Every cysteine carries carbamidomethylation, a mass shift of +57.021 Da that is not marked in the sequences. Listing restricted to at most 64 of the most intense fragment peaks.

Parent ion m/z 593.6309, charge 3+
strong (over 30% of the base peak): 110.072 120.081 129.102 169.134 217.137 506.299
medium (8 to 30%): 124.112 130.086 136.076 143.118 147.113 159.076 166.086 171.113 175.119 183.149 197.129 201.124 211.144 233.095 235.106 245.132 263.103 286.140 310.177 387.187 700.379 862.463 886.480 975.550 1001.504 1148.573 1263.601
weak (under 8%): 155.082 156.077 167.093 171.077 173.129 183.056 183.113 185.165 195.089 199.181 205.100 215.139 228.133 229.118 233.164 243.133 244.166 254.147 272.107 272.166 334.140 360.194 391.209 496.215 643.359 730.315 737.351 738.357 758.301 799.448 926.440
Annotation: 147.113 = y1, 310.177 = y2, 506.299 = y4, 643.359 = y5, 700.379 = y6, 799.448 = y7, 886.480 = y8, 1001.504 = y9, 1148.573 = y10, 1263.601 = y11, 245.132 = b2, 129.102 = y1-H2O, 130.086 = y1-NH3, 217.137 = a2, 143.118 = internal GI-CO, 159.076 = internal TG, 167.093 = internal GH-CO, 169.134 = internal PV-CO, 171.113 = internal GI, 195.089 = internal GH, 197.129 = internal PV, 201.124 = internal ID-CO, 205.100 = internal MT-CO, 229.118 = internal ID, 233.095 = internal MT, 235.106 = internal DF-CO, 263.103 = internal DF, 286.140 = internal GID, 360.194 = internal PVY, 387.187 = internal TGID, 391.209 = internal VGHP, 110.072 = imm(H), 120.081 = imm(F), 136.076 = imm(Y)
Top candidate: IMTGIDFN[+0.9840]SVGHPVYK (prob. 0.99)
PTMs: deamidation on N8
Calculated mass: 1777.8709 Da
Precursor mass error: -0.0 ppm
Observed mass: 1777.871 Da

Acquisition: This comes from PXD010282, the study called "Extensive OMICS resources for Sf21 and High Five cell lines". The study covers Spodoptera frugiperda and Trichoplusia ni. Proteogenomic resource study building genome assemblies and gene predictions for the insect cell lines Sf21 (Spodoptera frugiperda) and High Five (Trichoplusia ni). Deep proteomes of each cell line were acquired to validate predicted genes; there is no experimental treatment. Conditions of this sample: strain: Sf21; material: cells; extract: tryptic peptides, high pH reversed-phase prefractionated; method: MaxQuant Andromeda peak list, HCD FTMS. Cleavage enzyme: trypsin. Where isotope peaks gave a fragment's charge, it was converted to its singly charged m/z.